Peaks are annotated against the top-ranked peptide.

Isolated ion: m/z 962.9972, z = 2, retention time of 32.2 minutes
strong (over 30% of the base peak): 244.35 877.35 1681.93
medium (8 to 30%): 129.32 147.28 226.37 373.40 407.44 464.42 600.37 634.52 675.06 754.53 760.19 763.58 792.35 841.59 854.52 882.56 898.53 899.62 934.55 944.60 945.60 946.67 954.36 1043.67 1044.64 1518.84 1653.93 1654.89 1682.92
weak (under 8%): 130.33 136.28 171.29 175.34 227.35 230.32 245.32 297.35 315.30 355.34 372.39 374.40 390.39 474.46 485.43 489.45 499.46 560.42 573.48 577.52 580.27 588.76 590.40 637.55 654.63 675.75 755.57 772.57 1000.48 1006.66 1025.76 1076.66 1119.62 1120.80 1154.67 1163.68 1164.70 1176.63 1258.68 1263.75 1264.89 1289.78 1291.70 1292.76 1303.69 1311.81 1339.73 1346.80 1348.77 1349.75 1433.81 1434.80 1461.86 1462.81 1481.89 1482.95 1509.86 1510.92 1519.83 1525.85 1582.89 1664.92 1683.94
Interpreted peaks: y1 +K = 147.28, y2 +P = 244.35, y3 +Y = 407.44, y4 +G = 464.42, y5 +L = 577.52, y6 +G = 634.52, y9 +PSQ = 946.67, y10 +P = 1043.67, y14++ = 763.58, y15 +G = 1582.89, y15++ = 792.35, y17++ +GI = 877.35, y18++ +D = 934.55, b3 +GDG = 230.32, b8 = 754.53, b9 +Q = 882.56, b11 +PP = 1076.66, b12 +S = 1163.68, b13 +Q = 1291.70, b14 +G = 1348.77, b14++ = 675.06, b15 +L = 1461.86, b16 +G = 1518.84, b16++ = 760.19, b17 +Y = 1681.93, b17++ = 841.59, y1-H2O = 129.32, y2-H2O = 226.37, y3-NH3 = 390.39, y5-NH3 = 560.42, y10-H2O = 1025.76, y11-NH3 = 1154.67, b17-NH3 = 1664.92, a4 = 315.30, a5 = 372.39, a13 = 1263.75, p-H2O++ = 954.36, imm(Y) = 136.28, y10 iso1 = 1044.64, b12 iso1 = 1164.70, b13 iso1 = 1292.76, b14 iso1 = 1349.75, b15 iso1 = 1462.81, b16 iso1 = 1519.83, b17 iso1 = 1682.92
Proposed peptide: GDGIGPTRQPPSQGLGYPK [0.99]
PTMs: none | Calculated mass: 1923.9803 Da | Backbone bonds with an ion: 16 of 18 | Protein match: Protein PRRC2A (PRRC2A, P48634) | Protein's organism: Homo sapiens | Residues the ladder does not order: P6-R8

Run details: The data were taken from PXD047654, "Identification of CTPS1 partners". Taxonomy: Homo sapiens. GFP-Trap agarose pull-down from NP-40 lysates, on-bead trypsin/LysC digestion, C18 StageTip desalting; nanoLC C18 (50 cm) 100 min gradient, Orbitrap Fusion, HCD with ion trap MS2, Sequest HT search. Recorded for this sample: strain: HEK293T; material: cells; extract: GFP-Trap immunoprecipitate, on-bead tryptic digest. Proteins were subjected to digestion with trypsin. Run on Orbitrap Fusion, fragmented with HCD. Fragment masses are of low resolution, good to about 0.5 m/z.